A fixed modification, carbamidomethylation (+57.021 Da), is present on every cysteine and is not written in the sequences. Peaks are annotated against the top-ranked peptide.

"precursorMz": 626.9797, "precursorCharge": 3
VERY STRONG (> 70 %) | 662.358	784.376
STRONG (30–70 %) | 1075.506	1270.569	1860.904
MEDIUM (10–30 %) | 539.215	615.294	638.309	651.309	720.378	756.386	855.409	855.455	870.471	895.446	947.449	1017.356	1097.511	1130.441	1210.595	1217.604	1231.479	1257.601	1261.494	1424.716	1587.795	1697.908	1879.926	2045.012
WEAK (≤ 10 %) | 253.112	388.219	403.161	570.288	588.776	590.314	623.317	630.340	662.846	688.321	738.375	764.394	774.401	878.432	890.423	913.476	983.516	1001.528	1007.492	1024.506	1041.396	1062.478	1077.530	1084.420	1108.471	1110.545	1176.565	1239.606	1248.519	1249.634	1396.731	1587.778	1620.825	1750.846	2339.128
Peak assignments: y6 = 784.376, y7 = 855.409, y9 = 1097.511, y10 = 1210.595, y12 = 1424.716, y13 = 1587.795, y14 = 1750.846, b8 = 1024.506, y6-CH4SO = 720.378, b4-NH3 = 539.215, b5-H2O = 651.309, b6-H2O = 764.394, b7-H2O = 878.432, b8-NH3 = 1007.492, b9-H2O = 1077.530
Shortlist:
1. QYYTLLNQAPDM[Oxidation]LHR (almost certain, 99%)
Calculated mass: 1877.9094 Da
Backbone bonds with an ion: 7 of 14
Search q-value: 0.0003
From protein: Ras GTPase-activating protein-binding protein 1 (G3bp1, P97855)
Observed mass: 1877.917 Da
Stretches of unproven order: T4-L5, N7-Q8, P10-R15

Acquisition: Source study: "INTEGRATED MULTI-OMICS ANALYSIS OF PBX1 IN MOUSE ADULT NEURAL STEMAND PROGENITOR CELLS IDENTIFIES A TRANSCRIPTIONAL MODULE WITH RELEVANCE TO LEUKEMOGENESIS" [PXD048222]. The sample was prepared from Mus musculus. The enzyme used for digestion was trypsin. MS/MS acquired on timsTOF Pro 2. Where isotope peaks gave a fragment's charge, it was converted to its singly charged m/z.